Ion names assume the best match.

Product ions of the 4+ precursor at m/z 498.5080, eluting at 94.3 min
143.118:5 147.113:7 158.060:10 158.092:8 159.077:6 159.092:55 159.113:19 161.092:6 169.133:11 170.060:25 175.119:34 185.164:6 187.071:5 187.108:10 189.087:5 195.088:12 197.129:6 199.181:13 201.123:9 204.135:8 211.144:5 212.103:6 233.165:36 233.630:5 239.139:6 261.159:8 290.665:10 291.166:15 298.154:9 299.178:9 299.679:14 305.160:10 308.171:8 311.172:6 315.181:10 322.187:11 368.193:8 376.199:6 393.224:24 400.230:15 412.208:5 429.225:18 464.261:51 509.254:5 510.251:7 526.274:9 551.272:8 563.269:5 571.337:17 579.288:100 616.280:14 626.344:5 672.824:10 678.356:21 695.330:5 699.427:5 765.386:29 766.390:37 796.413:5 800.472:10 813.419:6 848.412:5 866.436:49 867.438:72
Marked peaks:
- 159.092: Imm-W
- 175.119: y1
- 571.337: y4
- 195.088: b2
- 800.472: y6
- 526.274: y8-NH3++
- 308.171: b3
- 551.272: b5
- 158.092: y1-NH3
- 695.330: b7
- 699.427: y5
Putative peptide: HGIWGSGLDMHTKPWIR, almost certain
Formula: C91H135N27O22S | Error: +1.7 ppm | Share of listed intensity explained: 17% | Cleavages seen: 8 of 16 | Protein match: S-methylmethionine--homocysteine S-methyltransferase BHMT2 (Bhmt2, Q68FT5) | Location: 319-335 | Taxon: Rattus norvegicus

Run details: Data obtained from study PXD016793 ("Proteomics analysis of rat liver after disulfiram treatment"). This one is from Rattus norvegicus. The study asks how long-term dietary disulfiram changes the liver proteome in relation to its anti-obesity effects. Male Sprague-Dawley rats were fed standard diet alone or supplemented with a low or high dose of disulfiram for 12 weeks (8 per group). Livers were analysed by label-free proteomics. The digesting enzyme was trypsin. Mass spectrometer: Q Exactive. Fragmentation method: HCD.